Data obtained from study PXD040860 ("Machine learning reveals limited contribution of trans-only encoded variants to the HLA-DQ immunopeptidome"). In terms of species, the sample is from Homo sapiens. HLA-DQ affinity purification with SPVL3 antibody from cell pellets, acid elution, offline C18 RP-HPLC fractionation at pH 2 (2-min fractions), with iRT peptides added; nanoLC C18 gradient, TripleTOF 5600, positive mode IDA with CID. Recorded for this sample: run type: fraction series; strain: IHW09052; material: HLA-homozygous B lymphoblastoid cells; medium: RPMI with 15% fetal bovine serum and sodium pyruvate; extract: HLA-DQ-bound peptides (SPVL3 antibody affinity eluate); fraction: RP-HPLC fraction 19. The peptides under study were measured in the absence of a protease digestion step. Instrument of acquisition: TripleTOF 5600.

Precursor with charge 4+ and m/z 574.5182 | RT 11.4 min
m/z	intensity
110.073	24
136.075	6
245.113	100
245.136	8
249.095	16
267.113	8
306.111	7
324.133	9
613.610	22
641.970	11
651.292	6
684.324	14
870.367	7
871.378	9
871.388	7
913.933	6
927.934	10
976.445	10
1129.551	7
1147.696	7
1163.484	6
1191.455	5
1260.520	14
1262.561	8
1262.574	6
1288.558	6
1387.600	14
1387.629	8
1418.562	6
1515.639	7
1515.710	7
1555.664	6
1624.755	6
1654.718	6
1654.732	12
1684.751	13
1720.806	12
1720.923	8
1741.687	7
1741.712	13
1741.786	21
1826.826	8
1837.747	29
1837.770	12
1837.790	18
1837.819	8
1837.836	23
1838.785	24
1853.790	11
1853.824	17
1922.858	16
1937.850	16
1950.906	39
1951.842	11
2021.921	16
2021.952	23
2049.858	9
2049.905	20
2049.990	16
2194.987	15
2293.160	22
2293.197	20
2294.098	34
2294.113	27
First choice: SGEEQRYTCHVQHEGLPEPV
Confidence in the match: low, 60%
Measured neutral mass: 2294.044 Da
Fragment assignments:
| m/z | ion |
|---|---|
| 110.073 | imm H |
| 1838.785 | b16-NH3+ iso1 |
| 2021.952 | y17+ |
| 1837.790 | b16-NH3+ |
| 1741.712 | b15+ |
| 1951.842 | b17+ |
| 976.445 | b17++ |
| 871.378 | b15++ |
| 651.292 | b17+++ |
| 136.075 | imm Y |
| 1555.664 | b13+ |